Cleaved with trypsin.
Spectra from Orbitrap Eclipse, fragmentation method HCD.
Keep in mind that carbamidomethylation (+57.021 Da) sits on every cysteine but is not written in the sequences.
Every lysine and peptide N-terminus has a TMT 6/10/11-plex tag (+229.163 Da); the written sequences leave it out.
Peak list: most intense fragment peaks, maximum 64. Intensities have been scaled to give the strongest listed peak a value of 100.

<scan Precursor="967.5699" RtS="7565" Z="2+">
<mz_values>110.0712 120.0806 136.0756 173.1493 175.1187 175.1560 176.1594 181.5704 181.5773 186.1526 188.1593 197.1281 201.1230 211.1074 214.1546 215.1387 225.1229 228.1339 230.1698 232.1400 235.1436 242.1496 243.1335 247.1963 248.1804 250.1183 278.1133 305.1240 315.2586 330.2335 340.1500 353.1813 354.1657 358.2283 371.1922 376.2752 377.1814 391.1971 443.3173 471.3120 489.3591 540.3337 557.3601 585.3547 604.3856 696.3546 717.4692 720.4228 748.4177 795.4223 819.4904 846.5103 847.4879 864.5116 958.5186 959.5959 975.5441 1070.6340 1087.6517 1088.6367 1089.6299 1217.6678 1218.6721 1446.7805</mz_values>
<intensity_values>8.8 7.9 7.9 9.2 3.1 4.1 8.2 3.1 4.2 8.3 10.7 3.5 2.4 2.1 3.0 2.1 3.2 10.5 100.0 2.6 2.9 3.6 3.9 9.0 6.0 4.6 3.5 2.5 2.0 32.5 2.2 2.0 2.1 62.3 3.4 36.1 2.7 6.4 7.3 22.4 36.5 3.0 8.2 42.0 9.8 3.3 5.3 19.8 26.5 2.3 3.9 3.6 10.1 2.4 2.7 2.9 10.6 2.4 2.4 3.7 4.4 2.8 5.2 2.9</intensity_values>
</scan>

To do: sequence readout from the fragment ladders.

The precursor at m/z 967.5699, charge 2+, has a neutral mass of 1933.125 Da.

The y ions, taken from the C-terminus, build up from water plus a proton (19.018):
y1 376.2752: +357.2574 = K(+229.16)
y2 489.3591: +113.0839 = L/I
y3 604.3856: +115.0265 = D
y4 717.4692: +113.0836 = L/I
y5 846.5103: +129.0411 = E
y6 959.5959: +113.0856 = L/I
y7 1087.6517: +128.0558 = Q
Taking the last y ion from MH+ leaves 846.48 = an unassigned stretch

The b ladder begins at 1.007 (a proton) and is read from the N-terminus:
b1 358.2283: +357.2210 = Q with the terminal +229.16
b2 471.3120: +113.0837 = L/I
b3 585.3547: +114.0427 = N
b4 748.4177: +163.0630 = Y
b5 847.4879: +99.0702 = V
b6 975.5441: +128.0562 = Q
b7 1088.6367: +113.0926 = L/I
b8 1217.6678: +129.0311 = E

The peptide in the match is QLNYVQLEIDIK, at 1933.129 Da by calculation. Telling L from I takes more than these masses.

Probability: 0.99
Labelled peaks: y1 (376.2752), y2 (489.3591), y3 (604.3856), y4 (717.4692), y5 (846.5103), y6 (959.5959), y7 (1087.6517), b1 (358.2283), b2 (471.3120), b3 (585.3547), b4 (748.4177), b5 (847.4879), b6 (975.5441), b7 (1088.6367), b8 (1217.6678), b6-NH3 (958.5186), a1 (330.2335), a2 (443.3173), a3 (557.3601), a4 (720.4228), a5 (819.4904), int QL-CO (214.1546), int LE-CO (215.1387), int LE-H2O (225.1229), int LN (228.1339), int QL (242.1496), int LE (243.1335), int NY-CO (250.1183), int NY (278.1133), int QLE-H2O (353.1813), int QLE (371.1922), int NYV (377.1814), int LNY (391.1971), Y immonium (136.0756), cleaved tag (230.1698)